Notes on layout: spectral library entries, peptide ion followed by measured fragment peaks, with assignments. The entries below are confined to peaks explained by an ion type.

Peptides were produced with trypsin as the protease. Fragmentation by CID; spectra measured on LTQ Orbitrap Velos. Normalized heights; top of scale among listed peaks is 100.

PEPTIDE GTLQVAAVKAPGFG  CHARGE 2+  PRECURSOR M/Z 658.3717
377.18;93 <y4>
448.22;30 <y5>
481.28;6 <b5-H2O>
499.29;30 <b5>
552.31;6 <b6-H2O>
570.32;22 <b6>
576.31;100 <y6>
620.86;61 <b13++>
623.36;6 <b7-H2O>
641.37;40 <b7>
675.38;43 <y7>
722.42;19 <b8-H2O>
740.43;79 <b8>
746.42;30 <y8>
817.46;53 <y9>
868.53;14 <b9>
916.53;10 <y10>
939.56;93 <b10>
Assignment confidence: high

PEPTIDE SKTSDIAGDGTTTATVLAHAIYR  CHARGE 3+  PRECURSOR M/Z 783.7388
338.18;5 <y2>
451.27;8 <y3>
501.23;7 <b5-H2O>
519.24;26 <b5>
522.30;22 <y4>
614.31;9 <b6-H2O>
632.32;28 <b6>
659.36;48 <y5>
685.35;6 <b7-H2O>
695.33;17 <b15-H2O++>
703.36;24 <b7>
730.40;43 <y6>
737.90;30 <y14++>
744.86;10 <b16-H2O++>
753.87;6 <b16++>
760.38;7 <b8>
801.90;4 <b17-NH3++>
814.92;5 <y16-H2O++>
823.93;61 <y16++>
843.48;51 <y7>
850.45;6 <y17-H2O++>
859.45;82 <y17++>
875.41;17 <b9>
914.46;8 <b19++>
915.99;48 <y18++>
942.55;12 <y8>
973.50;15 <y19++>
1006.51;7 <b21++>
1017.02;50 <y20++>
1043.60;16 <y9>
1058.53;29 <y21-H2O++>
1067.54;100 <y21++>
1088.05;7 <b22++>
1114.63;4 <y10>
Assignment confidence: high